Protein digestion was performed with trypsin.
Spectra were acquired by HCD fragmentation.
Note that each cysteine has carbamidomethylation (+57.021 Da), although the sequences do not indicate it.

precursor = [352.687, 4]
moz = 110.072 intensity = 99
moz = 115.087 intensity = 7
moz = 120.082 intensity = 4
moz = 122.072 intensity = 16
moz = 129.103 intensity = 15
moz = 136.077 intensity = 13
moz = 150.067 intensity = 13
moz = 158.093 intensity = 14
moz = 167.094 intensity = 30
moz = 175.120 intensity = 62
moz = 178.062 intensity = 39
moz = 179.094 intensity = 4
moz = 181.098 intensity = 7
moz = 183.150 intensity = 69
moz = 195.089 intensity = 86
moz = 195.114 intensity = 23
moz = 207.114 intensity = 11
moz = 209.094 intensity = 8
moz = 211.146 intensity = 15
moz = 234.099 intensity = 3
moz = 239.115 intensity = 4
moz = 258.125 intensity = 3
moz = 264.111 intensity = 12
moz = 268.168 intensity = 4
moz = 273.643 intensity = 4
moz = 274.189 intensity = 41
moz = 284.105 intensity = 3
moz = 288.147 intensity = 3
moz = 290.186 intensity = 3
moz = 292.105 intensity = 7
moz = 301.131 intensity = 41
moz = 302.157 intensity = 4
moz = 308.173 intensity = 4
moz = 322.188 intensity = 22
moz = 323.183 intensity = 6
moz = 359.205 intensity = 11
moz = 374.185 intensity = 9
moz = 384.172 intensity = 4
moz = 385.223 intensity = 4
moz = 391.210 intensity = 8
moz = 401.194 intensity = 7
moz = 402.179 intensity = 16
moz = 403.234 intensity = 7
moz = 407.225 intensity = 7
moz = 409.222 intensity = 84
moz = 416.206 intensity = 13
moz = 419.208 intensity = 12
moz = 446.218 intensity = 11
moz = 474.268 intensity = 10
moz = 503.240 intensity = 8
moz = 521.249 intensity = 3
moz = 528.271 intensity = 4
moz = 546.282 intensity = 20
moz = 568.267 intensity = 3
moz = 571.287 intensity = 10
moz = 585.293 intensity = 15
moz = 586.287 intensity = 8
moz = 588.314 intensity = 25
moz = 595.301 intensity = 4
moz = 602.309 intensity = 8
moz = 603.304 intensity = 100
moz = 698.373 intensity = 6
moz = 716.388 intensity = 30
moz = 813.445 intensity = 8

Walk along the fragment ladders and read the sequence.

Neutral precursor mass: 1406.719 Da, from m/z 352.687 at charge 4+.

y-ion series, C-terminus onward, starting at 19.018 (water plus a proton):
y1 175.120: +156.102 = R
y2 322.188: +147.068 = F
y3 409.222: +87.034 = S
y4 546.282: +137.060 = H
y5 603.304: +57.022 = G
y6 716.388: +113.084 = L/I
y7 813.445: +97.057 = P
Gap between the last y ion and the whole peptide (MH+): 594.28 = a gap that this step does not resolve

b series from the N-terminal end, starting value H+ (1.007):
b2 195.089: +194.082 = a gap (could be G + H, in either order)
b3 323.183: +128.094 = K
b? 595.301: +272.118 = a gap that this step does not resolve

Reading, N- to C-terminus: [194.082 Da]K[272.118 Da]PLGHSFR (unresolved stretches are given as masses). L = Leu or Ile.

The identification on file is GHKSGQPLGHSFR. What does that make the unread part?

194.082 = GH (calculated 194.080)
272.118 = SGQ (calculated 272.112)
Calculated mass 1406.717 Da; observed 1406.719 Da.

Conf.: secure, 99%
Fragment matches:
ion	m/z
H immonium	110.072
F immonium	120.082
y1-NH3+	158.093
a2+	167.094
y1+	175.120
internal PL-CO	183.150
b2+	195.089
internal PL	211.146
internal PLG	268.168
y4++	273.643
y5++	302.157
internal LGH	308.173
y2+	322.188
b3+	323.183
y3-H2O+	391.210
y7++	407.225
y3+	409.222
y4-H2O+	528.271
y4+	546.282
y5-H2O+	585.293
b6+	595.301
y5+	603.304
y6-H2O+	698.373
y6+	716.388
y7+	813.445